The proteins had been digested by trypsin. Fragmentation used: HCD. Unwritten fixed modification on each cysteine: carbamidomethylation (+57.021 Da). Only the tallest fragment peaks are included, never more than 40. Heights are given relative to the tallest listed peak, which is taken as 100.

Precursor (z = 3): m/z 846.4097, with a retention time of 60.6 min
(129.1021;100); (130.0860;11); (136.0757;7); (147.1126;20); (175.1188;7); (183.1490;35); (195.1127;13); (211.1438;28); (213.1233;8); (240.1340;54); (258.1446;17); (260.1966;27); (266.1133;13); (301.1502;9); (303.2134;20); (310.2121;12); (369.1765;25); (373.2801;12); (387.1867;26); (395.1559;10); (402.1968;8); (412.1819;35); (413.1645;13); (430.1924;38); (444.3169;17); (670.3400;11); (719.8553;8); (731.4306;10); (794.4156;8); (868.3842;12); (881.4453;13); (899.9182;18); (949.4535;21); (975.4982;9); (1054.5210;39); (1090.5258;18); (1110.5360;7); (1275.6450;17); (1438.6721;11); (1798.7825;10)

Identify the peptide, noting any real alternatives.
[Carbamyl]-EKEPIVGSTDYGKDEDSAEALLK
ID confidence: 0.99

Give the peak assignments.
y1+ 147.1126
y2+ 260.1966
y3+ 373.2801
y4+ 444.3169
y7+ 731.4306
y9+ 975.4982
y10+ 1090.5258
y12+ 1275.6450
y13++ 719.8553
y17++ 899.9182
y18++ 949.4535
y20++ 1054.5210
b2+ 301.1502
b3+ 430.1924
y1-H2O+ 129.1021
y1-NH3+ 130.0860
y21-NH3++ 1110.5360
b3-H2O+ 412.1819
b3-NH3+ 413.1645
a3+ 402.1968
int(PI-CO) 183.1490
int(PI) 211.1438
int(KE-H2O) 240.1340
int(KE) 258.1446
int(PIV) 310.2121
imm. Y 136.0757